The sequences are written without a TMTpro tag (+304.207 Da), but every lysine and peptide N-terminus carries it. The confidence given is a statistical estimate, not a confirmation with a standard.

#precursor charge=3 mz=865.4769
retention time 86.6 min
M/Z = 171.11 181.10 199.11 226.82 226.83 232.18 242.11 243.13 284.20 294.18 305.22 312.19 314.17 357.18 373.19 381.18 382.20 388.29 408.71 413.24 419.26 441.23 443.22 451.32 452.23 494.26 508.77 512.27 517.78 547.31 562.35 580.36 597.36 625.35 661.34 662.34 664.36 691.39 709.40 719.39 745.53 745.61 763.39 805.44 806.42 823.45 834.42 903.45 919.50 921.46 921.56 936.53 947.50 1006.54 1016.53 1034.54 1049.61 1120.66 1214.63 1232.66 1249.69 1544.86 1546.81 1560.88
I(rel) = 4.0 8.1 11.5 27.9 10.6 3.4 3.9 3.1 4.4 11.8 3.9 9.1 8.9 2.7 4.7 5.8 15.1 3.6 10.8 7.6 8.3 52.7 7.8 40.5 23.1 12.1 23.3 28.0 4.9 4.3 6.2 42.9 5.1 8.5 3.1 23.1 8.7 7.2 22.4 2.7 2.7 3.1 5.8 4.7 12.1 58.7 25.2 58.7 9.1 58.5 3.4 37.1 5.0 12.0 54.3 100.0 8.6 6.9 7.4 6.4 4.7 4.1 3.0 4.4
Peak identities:
451.32 y1
580.36 y2
709.40 y3
823.45 y4
936.53 y5
1049.61 y6
1120.66 y7
1249.69 y8
625.35 y8^2+
1560.88 y11
419.26 b1
547.31 b3
662.34 b4
763.39 b5
834.42 b6
921.46 b7
1034.54 b8
562.35 y2-H2O
691.39 y3-H2O
805.44 y4-H2O
806.42 y4-NH3
919.50 y5-NH3
903.45 b7-H2O
1016.53 b8-H2O
1214.63 b10-H2O
1006.54 a8
171.11 int(PT-CO)
181.10 int(PT-H2O)
199.11 int(PT)
243.13 int(IE)
294.18 int(IPT-H2O)
312.19 int(IPT)
314.17 int(IEA)
357.18 int(LNE)
441.23 int(PTIE)
512.27 int(PTIEA)
305.22 tag ion
Proposed sequence: NAGDTASIPTIEAILNEEK [secure]
Modifications: only the fixed ones | Elemental formula: C100[13C]14H190N24[15N]4O39 | Monoisotopic mass: 2593.4096 Da | Backbone bonds with an ion: 15 of 18 | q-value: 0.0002 | Neutral mass: 2593.409 Da

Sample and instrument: Digestion protease: trypsin. Data acquired on Orbitrap Fusion Lumos.